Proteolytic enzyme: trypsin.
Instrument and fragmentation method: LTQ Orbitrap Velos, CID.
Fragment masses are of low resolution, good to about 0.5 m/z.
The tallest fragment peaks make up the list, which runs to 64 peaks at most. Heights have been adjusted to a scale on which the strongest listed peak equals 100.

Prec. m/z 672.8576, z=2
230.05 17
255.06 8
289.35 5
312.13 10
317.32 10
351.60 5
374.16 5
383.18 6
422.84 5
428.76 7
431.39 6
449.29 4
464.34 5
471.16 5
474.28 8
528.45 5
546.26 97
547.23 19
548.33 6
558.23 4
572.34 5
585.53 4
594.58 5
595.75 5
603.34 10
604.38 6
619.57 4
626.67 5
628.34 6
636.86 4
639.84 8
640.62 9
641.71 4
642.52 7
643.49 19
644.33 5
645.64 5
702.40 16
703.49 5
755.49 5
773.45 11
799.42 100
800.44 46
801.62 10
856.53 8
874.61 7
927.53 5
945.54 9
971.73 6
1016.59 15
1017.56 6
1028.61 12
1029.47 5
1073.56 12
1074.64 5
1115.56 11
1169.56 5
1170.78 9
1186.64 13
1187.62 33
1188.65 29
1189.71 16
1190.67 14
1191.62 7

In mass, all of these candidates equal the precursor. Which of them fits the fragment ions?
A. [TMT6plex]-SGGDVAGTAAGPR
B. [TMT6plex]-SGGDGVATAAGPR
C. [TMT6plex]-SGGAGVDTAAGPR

The answer is B, [TMT6plex]-SGGDGVATAAGPR. Matching b and y ions: 16 for A, 18 for B and 13 for C.

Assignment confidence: 99%
Peak assignments: [(799.42, "y9"), (546.26, "b4"), (800.44, "y9 isotope"), (643.49, "y7"), (547.23, "b4 isotope"), (702.40, "b6"), (1016.59, "b10"), (1073.56, "b11"), (1028.61, "y12"), (773.45, "b7"), (312.13, "y3-NH3"), (603.34, "b5"), (317.32, "b1"), (1170.78, "b12"), (945.54, "b9"), (856.53, "b8-H2O"), (874.61, "b8"), (383.18, "y4-NH3"), (431.39, "b3"), (1017.56, "b10 isotope"), (703.49, "b6 isotope"), (644.33, "y7 isotope"), (927.53, "b9-H2O"), (528.45, "b4-H2O"), (755.49, "b7-H2O"), (289.35, "a1"), (1029.47, "y12 isotope"), (1074.64, "b11 isotope"), (572.34, "y6"), (374.16, "b2")]